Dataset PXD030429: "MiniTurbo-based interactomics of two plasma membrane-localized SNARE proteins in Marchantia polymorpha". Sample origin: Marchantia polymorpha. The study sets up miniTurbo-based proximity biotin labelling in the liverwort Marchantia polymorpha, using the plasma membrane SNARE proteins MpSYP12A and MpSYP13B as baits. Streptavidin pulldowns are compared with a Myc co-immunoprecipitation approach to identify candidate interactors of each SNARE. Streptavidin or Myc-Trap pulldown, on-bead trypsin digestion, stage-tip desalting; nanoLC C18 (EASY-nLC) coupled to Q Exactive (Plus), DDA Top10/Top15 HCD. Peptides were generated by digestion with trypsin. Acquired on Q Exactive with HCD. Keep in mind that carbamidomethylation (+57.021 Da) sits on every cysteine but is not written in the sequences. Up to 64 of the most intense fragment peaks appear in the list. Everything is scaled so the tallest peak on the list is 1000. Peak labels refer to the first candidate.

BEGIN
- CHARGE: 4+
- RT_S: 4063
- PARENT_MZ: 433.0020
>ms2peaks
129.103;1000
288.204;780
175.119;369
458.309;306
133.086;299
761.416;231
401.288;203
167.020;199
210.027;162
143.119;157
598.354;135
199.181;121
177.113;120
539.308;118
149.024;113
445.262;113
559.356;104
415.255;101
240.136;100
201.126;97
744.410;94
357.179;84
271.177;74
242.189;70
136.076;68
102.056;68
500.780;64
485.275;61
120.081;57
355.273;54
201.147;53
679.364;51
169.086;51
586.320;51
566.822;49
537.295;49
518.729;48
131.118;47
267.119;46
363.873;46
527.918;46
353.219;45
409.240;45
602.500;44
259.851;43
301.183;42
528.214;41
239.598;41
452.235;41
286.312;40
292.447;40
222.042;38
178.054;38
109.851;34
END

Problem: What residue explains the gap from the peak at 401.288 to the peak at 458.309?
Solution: That is a gap of 57.021, so it matches glycine (G) (residue mass 57.021).

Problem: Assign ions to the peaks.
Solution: 175.119 (y1 +R) | 288.204 (y2 +I) | 401.288 (y3 +I) | 201.147 (y3++) | 458.309 (y4 +G) | 559.356 (y5 +T) | 761.416 (y7 +SD) | 445.262 (y8++ +K) | 744.410 (y13++) | 539.308 (y14+++ +K) | 242.189 (b2 +IK) | 355.273 (b3 +L) | 598.354 (b5 +QD) | 271.177 (y2-NH3) | 500.780 (y9-H2O++) | 679.364 (y12-NH3++) | 357.179 (internal LQD) | 485.275 (internal KLQD) | 102.056 (imm. E)

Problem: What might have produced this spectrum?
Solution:
#1 IKLQDLEKSDTGIIR, near certain, 99%

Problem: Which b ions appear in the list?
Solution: b2, b3 and b5.

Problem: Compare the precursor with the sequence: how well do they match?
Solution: Calculation gives m/z 433.0018, hence an error of +0.4 ppm.

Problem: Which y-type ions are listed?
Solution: y1, y2, y3, y4, y5, y7, y8, y13 and y14.

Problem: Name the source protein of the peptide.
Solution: Protein LTV1 homolog (AXG93_1865s1110, A0A176WH87), residues 463 to 477.